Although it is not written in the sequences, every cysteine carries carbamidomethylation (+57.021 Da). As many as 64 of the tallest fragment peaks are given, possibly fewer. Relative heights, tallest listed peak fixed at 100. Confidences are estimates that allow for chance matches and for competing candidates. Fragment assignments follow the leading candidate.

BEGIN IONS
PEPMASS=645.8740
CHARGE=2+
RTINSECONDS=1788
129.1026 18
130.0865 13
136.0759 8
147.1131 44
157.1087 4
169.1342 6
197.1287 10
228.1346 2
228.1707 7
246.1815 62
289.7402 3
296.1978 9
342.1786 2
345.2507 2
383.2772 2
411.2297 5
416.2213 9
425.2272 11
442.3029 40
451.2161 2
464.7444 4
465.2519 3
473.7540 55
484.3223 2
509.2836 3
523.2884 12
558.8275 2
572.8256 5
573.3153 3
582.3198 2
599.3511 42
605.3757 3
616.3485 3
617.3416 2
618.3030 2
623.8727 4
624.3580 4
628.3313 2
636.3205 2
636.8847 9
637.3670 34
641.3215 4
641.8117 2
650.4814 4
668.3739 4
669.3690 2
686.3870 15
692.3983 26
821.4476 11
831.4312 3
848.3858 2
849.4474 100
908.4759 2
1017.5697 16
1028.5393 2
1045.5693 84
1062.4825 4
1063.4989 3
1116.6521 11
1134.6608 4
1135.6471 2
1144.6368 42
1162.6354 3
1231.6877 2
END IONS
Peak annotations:
129.1026	y1-H2O
130.0865	y1-NH3
136.0759	imm(Y)
147.1131	y1
169.1342	internal-PV-CO
197.1287	internal-PV
228.1707	y2-H2O
246.1815	y2
296.1978	internal-PVV
345.2507	y3
383.2772	b3
416.2213	b7-H2O^2
425.2272	b7^2
442.3029	y4
464.7444	b8-H2O^2
473.7540	b8^2
484.3223	b4
523.2884	b9^2
572.8256	b10^2
582.3198	b5-NH3
599.3511	b5
637.3670	p-NH3^2
668.3739	b6-H2O
686.3870	b6
692.3983	y6
821.4476	a7
831.4312	b7-H2O
849.4474	b7
908.4759	y8
1017.5697	a9
1028.5393	b9-NH3
1045.5693	b9
1144.6368	b10
Best hit: RLITDSYPVVK
Confidence in the match: confident
Mods: none
Molecular formula: C59H99N15O17
Matched intensity: 87%
Bonds covered: 8 of 10
Measured neutral mass: 1289.733 Da
Order not fixed by the main ion series: R1-I3

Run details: Sample details: run type: standard. The peptide ions were fragmented by HCD. Origin: chemical peptide synthesis.